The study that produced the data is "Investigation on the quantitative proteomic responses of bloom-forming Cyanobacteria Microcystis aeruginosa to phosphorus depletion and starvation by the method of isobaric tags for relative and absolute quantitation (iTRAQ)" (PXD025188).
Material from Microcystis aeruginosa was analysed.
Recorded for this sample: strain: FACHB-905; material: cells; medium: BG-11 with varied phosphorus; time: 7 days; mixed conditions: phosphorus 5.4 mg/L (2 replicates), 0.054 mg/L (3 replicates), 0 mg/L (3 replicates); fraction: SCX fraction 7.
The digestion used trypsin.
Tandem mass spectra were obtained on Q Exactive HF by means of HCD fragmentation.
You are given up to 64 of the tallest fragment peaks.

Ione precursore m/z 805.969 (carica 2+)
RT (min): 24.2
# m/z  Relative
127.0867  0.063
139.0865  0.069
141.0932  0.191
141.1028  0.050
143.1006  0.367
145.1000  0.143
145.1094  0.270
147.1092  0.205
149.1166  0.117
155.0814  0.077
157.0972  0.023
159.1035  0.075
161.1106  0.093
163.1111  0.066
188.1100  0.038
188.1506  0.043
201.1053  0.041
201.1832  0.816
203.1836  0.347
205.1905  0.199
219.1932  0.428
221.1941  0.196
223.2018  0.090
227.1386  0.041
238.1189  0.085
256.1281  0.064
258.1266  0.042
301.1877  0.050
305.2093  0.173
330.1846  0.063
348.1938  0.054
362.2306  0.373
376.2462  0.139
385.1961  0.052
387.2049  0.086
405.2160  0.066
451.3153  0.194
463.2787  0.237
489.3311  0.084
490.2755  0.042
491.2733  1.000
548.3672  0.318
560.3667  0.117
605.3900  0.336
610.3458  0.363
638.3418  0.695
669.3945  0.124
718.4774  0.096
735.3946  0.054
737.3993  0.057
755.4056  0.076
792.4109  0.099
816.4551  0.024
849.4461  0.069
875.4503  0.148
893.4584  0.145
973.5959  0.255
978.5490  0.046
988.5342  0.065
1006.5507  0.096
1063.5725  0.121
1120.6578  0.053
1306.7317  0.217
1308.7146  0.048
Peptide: [+304.2054]-GEFPGTLGPK[+304.2054]
Est. probability: 0.99
Modifications: an iTRAQ 8-plex tag on the N-terminus and an iTRAQ 8-plex tag on K10
Molecular formula: C60[13C]14H119N17[15N]2O20
Calculated monoisotopic mass: 1609.9289 Da
Backbone bonds with an ion: 9 of 9
Peak identities: [(127.0867, "internal-PG-CO"), (155.0814, "internal-PG"), (238.1189, "internal-PGT-H2O"), (256.1281, "internal-PGT"), (305.2093, "tag ion"), (362.2306, "b_1+"), (451.3153, "y_1+"), (463.2787, "a_2+"), (491.2733, "b_2+"), (548.3672, "y_2+"), (605.3900, "y_3+"), (610.3458, "a_3+"), (638.3418, "b_3+"), (718.4774, "y_4+"), (735.3946, "b_4+"), (792.4109, "b_5+"), (875.4503, "b_6-H2O+"), (893.4584, "b_6+"), (973.5959, "y_7+"), (978.5490, "a_7+"), (988.5342, "b_7-H2O+"), (1006.5507, "b_7+"), (1063.5725, "b_8+"), (1120.6578, "y_8+")]